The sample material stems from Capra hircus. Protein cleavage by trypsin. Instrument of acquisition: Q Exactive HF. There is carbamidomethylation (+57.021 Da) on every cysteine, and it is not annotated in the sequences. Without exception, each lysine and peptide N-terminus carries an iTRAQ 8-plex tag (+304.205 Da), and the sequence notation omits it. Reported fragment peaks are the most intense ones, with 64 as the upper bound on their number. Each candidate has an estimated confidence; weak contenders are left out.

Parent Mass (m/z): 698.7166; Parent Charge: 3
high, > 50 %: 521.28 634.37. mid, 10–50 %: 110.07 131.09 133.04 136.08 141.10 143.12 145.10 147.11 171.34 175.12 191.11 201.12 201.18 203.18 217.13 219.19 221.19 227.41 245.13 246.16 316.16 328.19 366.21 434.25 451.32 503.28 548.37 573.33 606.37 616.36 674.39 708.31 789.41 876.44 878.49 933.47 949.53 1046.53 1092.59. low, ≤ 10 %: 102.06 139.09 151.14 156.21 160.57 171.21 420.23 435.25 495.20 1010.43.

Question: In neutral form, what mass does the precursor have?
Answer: The calculation (m/z − 1.00728) × 3 returns 2093.128 Da.

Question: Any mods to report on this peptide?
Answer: Yes. Modification entry: deamidation on N11.

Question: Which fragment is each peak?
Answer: 175.12 = y1 +R | 246.16 = y2 +A | 573.33 = y5 +VVE | 674.39 = y6 +T | 789.41 = y7 +N[Deamidated] | 876.44 = y8 +S | 933.47 = y9 +G | 1046.53 = y10 +I | 434.25 = b1 +E | 521.28 = b2 +S | 634.37 = b3 +I | 878.49 = b5 +PF | 949.53 = b6 +A | 503.28 = b2-18 | 616.36 = b3-18 | 606.37 = a3 | 201.12 = int SI | 217.13 = int PF-28 | 245.13 = int PF | 316.16 = int PFA | 328.19 = int VVE | 102.06 = imm E

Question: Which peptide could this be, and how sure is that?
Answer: ESIPFAVIGSN[Deamidated]TVVEAR, very strong

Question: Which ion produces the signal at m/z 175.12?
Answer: m/z 175.12: y1, the last residue (R), charge 1+.

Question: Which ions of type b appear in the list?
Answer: b1, b2, b3, b5 and b6.

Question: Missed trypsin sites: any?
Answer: None were missed.